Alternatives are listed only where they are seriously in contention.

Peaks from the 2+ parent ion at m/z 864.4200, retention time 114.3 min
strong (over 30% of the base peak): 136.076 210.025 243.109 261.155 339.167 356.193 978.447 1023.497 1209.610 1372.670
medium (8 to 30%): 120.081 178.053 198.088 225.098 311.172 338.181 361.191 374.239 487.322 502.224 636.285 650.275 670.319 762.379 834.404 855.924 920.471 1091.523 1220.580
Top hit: QNLYSVEYDELINK - 90%
Modified residues: none
Molecular formula: C77H118N18O27
Organism: Caenorhabditis elegans
Observed mass: 1726.825 Da
Peak identities:
243.11  b2
1209.61  y10
339.17  b3-17
261.16  y2
1372.67  y11
356.19  b3
136.08  Y immonium
1023.50  y8
855.92  parent-17^2
502.22  b4-17
487.32  y4
225.10  b2-18
374.24  y3
338.18  b3-18
834.40  b7

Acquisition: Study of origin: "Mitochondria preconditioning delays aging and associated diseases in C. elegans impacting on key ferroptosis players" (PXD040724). Source species: Caenorhabditis elegans. Experimental condition: material: whole worms; extract: tryptic digest of worm lysate. Digestion was done with trypsin. The measurements were made on Q Exactive.